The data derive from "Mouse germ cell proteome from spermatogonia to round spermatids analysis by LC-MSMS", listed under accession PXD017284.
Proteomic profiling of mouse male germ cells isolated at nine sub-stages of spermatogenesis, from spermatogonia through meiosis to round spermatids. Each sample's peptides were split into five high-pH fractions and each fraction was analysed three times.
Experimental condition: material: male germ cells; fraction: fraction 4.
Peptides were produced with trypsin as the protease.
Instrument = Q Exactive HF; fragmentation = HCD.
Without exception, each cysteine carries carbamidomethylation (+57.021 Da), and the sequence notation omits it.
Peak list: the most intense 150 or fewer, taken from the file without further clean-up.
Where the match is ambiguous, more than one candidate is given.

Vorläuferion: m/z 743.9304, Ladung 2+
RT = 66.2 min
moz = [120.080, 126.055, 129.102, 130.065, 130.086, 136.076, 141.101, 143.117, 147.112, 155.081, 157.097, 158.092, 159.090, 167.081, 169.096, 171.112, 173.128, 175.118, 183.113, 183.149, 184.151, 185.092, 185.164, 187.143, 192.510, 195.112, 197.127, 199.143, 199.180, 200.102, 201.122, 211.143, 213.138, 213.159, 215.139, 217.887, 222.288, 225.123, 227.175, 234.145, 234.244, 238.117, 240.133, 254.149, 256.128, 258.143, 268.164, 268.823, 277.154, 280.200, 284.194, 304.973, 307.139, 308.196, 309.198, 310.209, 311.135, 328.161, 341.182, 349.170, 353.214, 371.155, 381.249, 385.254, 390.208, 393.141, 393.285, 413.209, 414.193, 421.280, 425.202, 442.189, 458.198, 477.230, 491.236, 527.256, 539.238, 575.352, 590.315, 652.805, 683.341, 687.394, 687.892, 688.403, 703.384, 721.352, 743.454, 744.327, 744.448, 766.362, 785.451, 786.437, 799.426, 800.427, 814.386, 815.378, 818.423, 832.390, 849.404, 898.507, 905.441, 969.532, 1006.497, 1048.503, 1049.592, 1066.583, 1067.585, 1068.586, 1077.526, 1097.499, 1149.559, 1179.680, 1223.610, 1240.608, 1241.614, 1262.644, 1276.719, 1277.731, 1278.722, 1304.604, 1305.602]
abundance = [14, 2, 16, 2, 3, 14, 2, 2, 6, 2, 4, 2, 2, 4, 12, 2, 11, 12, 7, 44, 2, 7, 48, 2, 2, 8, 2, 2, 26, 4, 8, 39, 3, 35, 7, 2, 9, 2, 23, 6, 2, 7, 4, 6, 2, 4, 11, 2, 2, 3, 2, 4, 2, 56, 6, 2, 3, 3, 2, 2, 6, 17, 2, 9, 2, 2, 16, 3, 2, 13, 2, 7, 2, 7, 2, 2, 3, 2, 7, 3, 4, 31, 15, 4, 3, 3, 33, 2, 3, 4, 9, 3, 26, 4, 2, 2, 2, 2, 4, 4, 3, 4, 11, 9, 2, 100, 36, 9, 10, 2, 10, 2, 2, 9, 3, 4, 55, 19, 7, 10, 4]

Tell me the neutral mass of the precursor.
Taking the proton mass 1.00728 off the m/z and then multiplying by 2 gives 1485.846 Da.

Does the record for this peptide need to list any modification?
None.

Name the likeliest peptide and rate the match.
{"LPPIPAVPTSEPLR": "99%"}

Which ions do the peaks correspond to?
175.118 → y1
385.254 → y3
799.426 → y7
969.532 → y9
1066.583 → y10
1276.719 → y12
687.394 → y13 2+
211.143 → b2
308.196 → b3
421.280 → b4
158.092 → y1-NH3
183.149 → a2
280.200 → a3
393.285 → a4
141.101 → PA-CO internal
143.117 → AV-CO internal
169.096 → PA internal
171.112 → AV internal
195.112 → PP internal
197.127 → VP internal
268.164 → PAV internal
381.249 → IPAV internal
575.352 → PPIPAV internal
184.151 → a2 isotope
309.198 → b3 isotope
687.892 → y13 2+ isotope
800.427 → y7 isotope
1067.585 → y10 isotope
1068.586 → y10 2nd isotope
1277.731 → y12 isotope

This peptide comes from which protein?
Sperm-associated antigen 1 (Spag1, Q80ZX8), residues 565 to 578.

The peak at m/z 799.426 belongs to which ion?
The m/z 799.426 peak is y7, meaning the last 7 residues (PTSEPLR), charge 1+.